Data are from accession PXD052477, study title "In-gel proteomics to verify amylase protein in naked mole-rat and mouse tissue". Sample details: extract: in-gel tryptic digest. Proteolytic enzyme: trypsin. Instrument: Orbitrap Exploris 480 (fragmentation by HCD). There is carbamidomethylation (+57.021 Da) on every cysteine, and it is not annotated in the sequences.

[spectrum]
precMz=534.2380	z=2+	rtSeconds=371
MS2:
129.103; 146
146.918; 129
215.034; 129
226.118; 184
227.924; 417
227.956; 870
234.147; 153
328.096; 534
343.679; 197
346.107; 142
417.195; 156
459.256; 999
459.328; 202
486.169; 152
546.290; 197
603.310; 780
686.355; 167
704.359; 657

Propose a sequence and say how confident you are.
ESM(+15.99)TGSPQSK [almost certain]

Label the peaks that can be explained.
234.147 y2
459.256 y4
546.290 y5
603.310 y6
704.359 y7
129.103 y1-H2O
686.355 y7-H2O
343.679 y7-H2O 2+
417.195 y8-H2O 2+
346.107 b3-H2O
226.118 internal-PQ

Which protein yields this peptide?
Dematin (Dmtn, A0AAX6PCB6, Heterocephalus glaber), residues 151 to 160; it is shared, with other genes numbering 1.

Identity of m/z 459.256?
m/z 459.256 is due to y4, that is, the last 4 residues (PQSK), charge 1+.

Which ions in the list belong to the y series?
y2, y4, y5, y6 and y7.